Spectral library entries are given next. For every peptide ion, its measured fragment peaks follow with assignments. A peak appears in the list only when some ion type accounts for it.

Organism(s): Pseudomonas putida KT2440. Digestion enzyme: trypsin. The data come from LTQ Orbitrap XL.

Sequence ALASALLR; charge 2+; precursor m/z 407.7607
157.133|999 a2;
630.390|811 y6;
86.097|601 imm L/I;
185.128|451 b2;
559.354|306 y5;
175.119|92 y1;
472.324|85 y4;
401.284|50 y3;
612.378|35 y6-H2O;
159.076|31 int. AS;
256.165|30 b3;
363.234|20 y7-H2O 2+;
271.176|15 y2-NH3
Certainty: 0.99

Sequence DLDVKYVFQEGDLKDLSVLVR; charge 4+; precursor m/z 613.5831
201.123|999 a2;
187.107|560 int. SV;
801.486|373 y7;
229.118|237 b2;
215.102|166 int. DV;
672.384|134 y12 2+;
727.894|125 y13-NH3 2+;
607.859|78 y11 2+;
833.440|78 b7;
175.118|77 y1;
573.377|76 y5;
941.016|76 y16 2+;
686.452|76 y6;
344.147|74 b3;
521.833|71 y9 2+;
809.936|70 y14 2+;
859.483|67 y15 2+;
387.271|36 y3;
736.411|32 y13 2+
Certainty: 0.99